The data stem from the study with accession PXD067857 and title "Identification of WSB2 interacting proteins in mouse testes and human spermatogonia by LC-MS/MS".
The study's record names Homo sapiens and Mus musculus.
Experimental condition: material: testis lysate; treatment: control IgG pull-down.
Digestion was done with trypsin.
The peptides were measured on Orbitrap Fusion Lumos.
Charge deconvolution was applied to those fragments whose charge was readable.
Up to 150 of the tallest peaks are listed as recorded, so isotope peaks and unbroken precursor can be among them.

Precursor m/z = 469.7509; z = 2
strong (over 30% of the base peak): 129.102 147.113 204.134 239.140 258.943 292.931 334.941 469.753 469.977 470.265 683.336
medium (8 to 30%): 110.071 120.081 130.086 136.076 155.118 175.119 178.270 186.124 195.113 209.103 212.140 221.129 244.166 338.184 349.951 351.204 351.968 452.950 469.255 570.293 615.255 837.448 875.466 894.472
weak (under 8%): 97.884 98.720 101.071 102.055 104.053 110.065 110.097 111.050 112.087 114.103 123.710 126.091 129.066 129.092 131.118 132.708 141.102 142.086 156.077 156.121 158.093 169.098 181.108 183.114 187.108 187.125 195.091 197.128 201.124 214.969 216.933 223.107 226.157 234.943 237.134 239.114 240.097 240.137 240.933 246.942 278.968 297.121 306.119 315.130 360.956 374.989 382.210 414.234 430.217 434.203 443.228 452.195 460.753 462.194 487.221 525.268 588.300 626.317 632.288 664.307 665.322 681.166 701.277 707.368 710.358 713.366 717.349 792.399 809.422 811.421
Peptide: [Delta:H(2)C(2)]-TKGTSSFGK
Assignment confidence: very likely
PTMs: an acetaldehyde adduct on the N-terminus
Calculated mass: 937.4869 Da
Mass error: +0.4 ppm
Intensity explained: 33%
Precursor neutral mass: 937.487 Da
Stretches of unproven order: T1-K2
Peak identities:
147.11	y1
204.13	y2
351.20	y3
525.27	y5
626.32	y6
683.34	y7
414.23	b4
588.30	b6
792.40	b8
129.10	y1-H2O
130.09	y1-NH3
186.12	y2-H2O
187.11	y2-NH3
665.32	y7-H2O
239.14	b2-NH3
570.29	b6-H2O
717.35	b7-H2O
469.75	p++
120.08	imm. F
187.13	y2-H2O 13C